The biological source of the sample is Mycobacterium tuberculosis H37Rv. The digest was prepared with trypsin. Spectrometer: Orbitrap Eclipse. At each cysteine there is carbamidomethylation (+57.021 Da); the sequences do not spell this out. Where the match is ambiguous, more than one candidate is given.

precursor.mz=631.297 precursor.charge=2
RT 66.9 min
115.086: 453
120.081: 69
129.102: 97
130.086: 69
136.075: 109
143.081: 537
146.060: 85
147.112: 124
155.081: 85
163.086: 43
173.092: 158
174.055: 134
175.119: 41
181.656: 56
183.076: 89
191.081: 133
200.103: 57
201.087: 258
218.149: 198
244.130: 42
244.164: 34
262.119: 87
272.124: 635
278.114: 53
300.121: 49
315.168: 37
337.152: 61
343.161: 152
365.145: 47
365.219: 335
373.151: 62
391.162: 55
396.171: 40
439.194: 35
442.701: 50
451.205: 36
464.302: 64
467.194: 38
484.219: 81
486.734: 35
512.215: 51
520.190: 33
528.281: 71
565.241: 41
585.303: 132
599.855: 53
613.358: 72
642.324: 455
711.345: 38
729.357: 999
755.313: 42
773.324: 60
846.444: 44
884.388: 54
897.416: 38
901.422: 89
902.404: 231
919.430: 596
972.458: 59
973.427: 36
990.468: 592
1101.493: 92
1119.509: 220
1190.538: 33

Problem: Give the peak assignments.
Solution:
m/z 147.112: y1+ +K
m/z 218.149: y2+ +A
m/z 365.219: y3+ +F
m/z 528.281: y4+ +Y
m/z 585.303: y5+ +G
m/z 642.324: y6+ +G
m/z 729.357: y7+ +S
m/z 919.430: y8+ +W[Trp->Kynurenin]
m/z 990.468: y9+ +A
m/z 1119.509: y10+ +E
m/z 1190.538: y11+ +A
m/z 143.081: b2+ +AA
m/z 272.124: b3+ +E
m/z 343.161: b4+ +A
m/z 129.102: y1-H2O+
m/z 130.086: y1-NH3+
m/z 711.345: y7-H2O+
m/z 901.422: y8-H2O+
m/z 902.404: y8-NH3+
m/z 972.458: y9-H2O+
m/z 486.734: y9-H2O++
m/z 1101.493: y10-H2O+
m/z 115.086: a2+
m/z 244.130: a3+
m/z 315.168: a4+
m/z 173.092: int AE-CO
m/z 183.076: int AE-H2O
m/z 201.087: int AE
m/z 262.119: int AW[Trp->Kynurenin]
m/z 278.114: int W[Trp->Kynurenin]S
m/z 365.145: int SGGY
m/z 373.151: int EAW[Trp->Kynurenin]-H2O
m/z 391.162: int EAW[Trp->Kynurenin]
m/z 439.194: int GYFA
m/z 120.081: immonium F
m/z 136.075: immonium Y

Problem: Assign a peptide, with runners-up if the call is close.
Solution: AAEAW[Trp->Kynurenin]SGGYFAK
Estimated confidence: 0.90

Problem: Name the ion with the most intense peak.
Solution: m/z 729.357 is assigned as y7+, that is, the last 7 residues (SGGYFAK), charge 1+.

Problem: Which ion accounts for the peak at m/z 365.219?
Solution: At m/z 365.219 the ion is y3+, which denotes the last 3 residues (FAK), charge 1+.

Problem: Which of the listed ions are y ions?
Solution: y1, y2, y3, y4, y5, y6, y7, y8, y9, y10 and y11.

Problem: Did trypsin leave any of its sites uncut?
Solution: None present.